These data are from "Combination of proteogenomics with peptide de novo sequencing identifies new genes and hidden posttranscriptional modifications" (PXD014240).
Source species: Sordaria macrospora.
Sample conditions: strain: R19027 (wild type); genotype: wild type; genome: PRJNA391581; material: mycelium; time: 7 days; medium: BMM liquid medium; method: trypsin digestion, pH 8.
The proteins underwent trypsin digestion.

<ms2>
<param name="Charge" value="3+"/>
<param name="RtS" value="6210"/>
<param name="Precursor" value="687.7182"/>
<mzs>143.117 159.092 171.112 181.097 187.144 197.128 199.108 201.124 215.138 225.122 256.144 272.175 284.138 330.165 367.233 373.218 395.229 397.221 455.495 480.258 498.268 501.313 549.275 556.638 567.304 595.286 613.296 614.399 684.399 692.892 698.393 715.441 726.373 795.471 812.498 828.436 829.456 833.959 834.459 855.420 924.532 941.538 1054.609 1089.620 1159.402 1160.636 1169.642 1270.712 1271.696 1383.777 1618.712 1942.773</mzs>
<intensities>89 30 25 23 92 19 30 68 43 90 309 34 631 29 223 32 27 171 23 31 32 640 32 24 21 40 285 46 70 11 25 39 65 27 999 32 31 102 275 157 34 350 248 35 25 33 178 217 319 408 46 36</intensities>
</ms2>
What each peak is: 143.117 [int. LG-CO]; 159.092 [imm W]; 171.112 [int. LG]; 181.097 [int. PT-H2O]; 187.144 [int. IT-CO]; 197.128 [a2]; 199.108 [int. PT]; 215.138 [int. IT]; 225.122 [b2]; 256.144 [int. PW-CO]; 284.138 [int. PW]; 330.165 [int. ITD]; 367.233 [a4]; 395.229 [b4]; 397.221 [int. LPW]; 498.268 [int. PWIT]; 501.313 [y4]; 613.296 [int. PWITD]; 614.399 [y5]; 715.441 [y6]; 795.471 [y7-NH3]; 812.498 [y7]; 833.959 [y14++]; 941.538 [y8]; 1054.609 [y9]; 1169.642 [y10]; 1270.712 [y11]; 1383.777 [y12]
What it could be:
1) [-17.0265]-QLGLPWITDIEPTIPTRK [99%]
Mods: cyclisation to pyroglutamate on the N-terminus; Molecular formula: C96H153N23O27; Precursor error: +1.0 ppm; Matched intensity: 78%; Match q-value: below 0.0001; From protein: Methylthioribulose-1-phosphate dehydratase (MDE1, A0A8S8ZZ09); Neutral mass: 2060.133 Da